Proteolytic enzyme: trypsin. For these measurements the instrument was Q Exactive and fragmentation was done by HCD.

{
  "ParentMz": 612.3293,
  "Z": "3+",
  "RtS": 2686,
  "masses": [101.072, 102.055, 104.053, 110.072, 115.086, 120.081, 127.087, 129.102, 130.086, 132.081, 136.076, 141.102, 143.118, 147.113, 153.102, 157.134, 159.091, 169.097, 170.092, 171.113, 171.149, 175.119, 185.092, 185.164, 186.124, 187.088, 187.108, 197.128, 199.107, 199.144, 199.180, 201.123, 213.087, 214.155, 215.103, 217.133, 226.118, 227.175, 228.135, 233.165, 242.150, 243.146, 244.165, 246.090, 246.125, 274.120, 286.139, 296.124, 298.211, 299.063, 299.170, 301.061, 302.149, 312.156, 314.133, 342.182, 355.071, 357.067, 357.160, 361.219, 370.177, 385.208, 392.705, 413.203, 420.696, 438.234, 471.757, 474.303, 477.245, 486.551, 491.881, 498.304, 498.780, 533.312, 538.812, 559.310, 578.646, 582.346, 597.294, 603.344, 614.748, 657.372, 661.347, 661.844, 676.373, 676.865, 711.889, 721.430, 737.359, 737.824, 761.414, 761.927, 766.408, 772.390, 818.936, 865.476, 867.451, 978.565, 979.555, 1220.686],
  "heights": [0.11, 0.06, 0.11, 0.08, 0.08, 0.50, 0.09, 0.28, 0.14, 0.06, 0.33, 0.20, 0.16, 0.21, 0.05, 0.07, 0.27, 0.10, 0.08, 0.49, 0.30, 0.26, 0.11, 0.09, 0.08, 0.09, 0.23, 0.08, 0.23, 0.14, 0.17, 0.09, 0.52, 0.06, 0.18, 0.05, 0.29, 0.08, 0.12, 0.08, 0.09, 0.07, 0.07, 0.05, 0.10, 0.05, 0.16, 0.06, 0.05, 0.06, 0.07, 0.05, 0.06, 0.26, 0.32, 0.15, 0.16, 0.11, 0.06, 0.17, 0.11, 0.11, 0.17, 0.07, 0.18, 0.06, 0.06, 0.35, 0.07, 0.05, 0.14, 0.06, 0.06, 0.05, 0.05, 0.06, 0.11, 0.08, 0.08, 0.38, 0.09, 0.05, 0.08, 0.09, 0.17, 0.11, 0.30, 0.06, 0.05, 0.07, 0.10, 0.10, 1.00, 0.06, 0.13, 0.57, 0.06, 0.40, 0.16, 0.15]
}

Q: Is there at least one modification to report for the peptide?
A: Yes: carbamidomethylation on K8.

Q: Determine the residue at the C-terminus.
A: Arginine, symbol R.

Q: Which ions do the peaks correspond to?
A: y1 = 175.12 | y3 = 361.22 | y4 = 474.30 | y5 = 603.34 | y6 = 766.41 | y7 = 865.48 | y8 = 978.57 | y9(2+) = 582.35 | y10 = 1220.69 | y11(2+) = 676.37 | y12(2+) = 711.89 | y13(2+) = 761.41 | y14(2+) = 818.94 | y15(3+) = 578.65 | b2 = 199.11 | b3 = 314.13 | b4 = 413.20 | b3-18 = 296.12 | b8-17(2+) = 420.70 | b9-17(2+) = 477.25 | b14-18(2+) = 772.39 | a2 = 171.11 | a3 = 286.14 | a4 = 385.21 | int(SV-18) = 169.10 | int(PD-28) = 185.09 | int(SV) = 187.11 | int(IS) = 201.12 | int(PD) = 213.09 | int(DV) = 215.10 | int(GK[Carbamidomethyl]) = 243.15 | int(PDV) = 312.16 | imm. E = 102.06 | imm. M = 104.05 | imm. Y = 136.08

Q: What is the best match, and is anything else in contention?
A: TPDVAMGK[Carbamidomethyl]LVYEISVR
Probability correct: 85%